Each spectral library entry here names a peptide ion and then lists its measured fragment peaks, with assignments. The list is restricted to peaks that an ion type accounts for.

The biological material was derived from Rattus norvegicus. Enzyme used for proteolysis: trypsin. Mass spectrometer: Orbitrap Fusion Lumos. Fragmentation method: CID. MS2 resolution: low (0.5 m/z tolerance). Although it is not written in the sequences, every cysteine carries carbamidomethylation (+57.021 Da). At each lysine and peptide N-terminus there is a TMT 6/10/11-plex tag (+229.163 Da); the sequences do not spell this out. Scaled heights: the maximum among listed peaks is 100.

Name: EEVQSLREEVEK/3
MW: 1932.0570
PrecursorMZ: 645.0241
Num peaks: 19
376.29 81 y1
488.21 73 b2
505.32 51 y2
536.38 61 b7^2
587.30 45 b3
588.18 23 b3 isotope
601.03 66 b8^2 or y8-18^2
604.30 75 y3
639.22 64 precursor-18^3
665.52 83 b9^2
715.30 52 b4
723.68 96 y10^2
733.45 38 y4
734.38 22 y4 isotope
779.58 80 b11^2
788.23 100 y11^2
802.46 26 b5
862.51 42 y5
863.49 21 y5 isotope
Reliability: 0.99

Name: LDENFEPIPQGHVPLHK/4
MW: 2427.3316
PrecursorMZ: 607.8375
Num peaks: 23
376.33 6 y1
414.76 69 y9^3
424.86 11 b5^2
458.31 4 b2
484.81 75 y11^3
489.48 18 b6^2
537.91 16 b7^2
572.91 3 y8^2
587.28 9 b3
594.47 6 b8^2
621.38 88 y9^2
678.06 6 y10^2
701.31 29 b4
702.30 9 b4 isotope
723.52 8 y4
726.41 100 y11^2
791.23 8 y12^2
848.39 20 b5
849.43 9 b5 isotope
977.49 45 b6
978.44 21 b6 isotope
1187.63 7 b8
1188.57 3 b8 isotope
Reliability: 0.99

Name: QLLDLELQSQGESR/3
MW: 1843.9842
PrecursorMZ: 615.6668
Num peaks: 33
262.15 20 y2
387.30 11 y7-18^2
391.17 7 y3
396.35 7 y7^2
448.19 47 y4
452.82 22 y8^2
471.35 55 b2
527.91 100 b7^2
558.32 6 y5-18
576.25 38 y5
577.26 7 y5 isotope
584.38 13 b3
591.89 26 b8^2
626.34 23 b9-18^2
635.50 59 b9^2
645.30 7 y6-18
663.32 72 y6
664.25 13 y6 isotope
690.50 15 b10-18^2
699.48 41 b10^2 or b4
727.90 20 b11^2
773.39 13 y7-18
791.36 41 y7
792.35 25 y7 isotope
812.46 22 b5
836.10 10 b13^2
904.46 12 y8
905.44 6 y8 isotope
941.52 92 b6
942.54 25 b6 isotope
1054.65 18 b7
1055.60 6 b7 isotope
1182.69 7 b8
Reliability: 0.99

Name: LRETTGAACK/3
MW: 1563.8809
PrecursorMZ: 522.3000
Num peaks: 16
376.29 60 y1
377.23 8 y1 isotope
444.36 32 b6^2
479.69 42 b7^2
515.24 33 b8^2
516.37 100 precursor-18^3
536.28 84 y2
537.15 15 y2 isotope
595.33 22 b9^2
607.31 55 y3
608.31 13 y3 isotope
678.38 16 y4
735.38 27 y5
836.42 7 y6
958.56 10 b7
1029.66 8 b8
Reliability: 0.99

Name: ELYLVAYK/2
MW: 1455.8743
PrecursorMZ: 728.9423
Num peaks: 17
359.18 32 b1
376.25 49 y1
472.23 47 b2
539.31 56 y2
607.38 19 a3
610.38 100 y3
635.32 74 b3
636.50 15 b3 isotope
709.43 84 y4
720.03 54 precursor-18^2
748.45 69 b4
822.54 57 y5
847.49 98 b5
918.66 79 b6
985.61 50 y6
1081.61 18 b7
1098.67 41 y7
Reliability: 0.99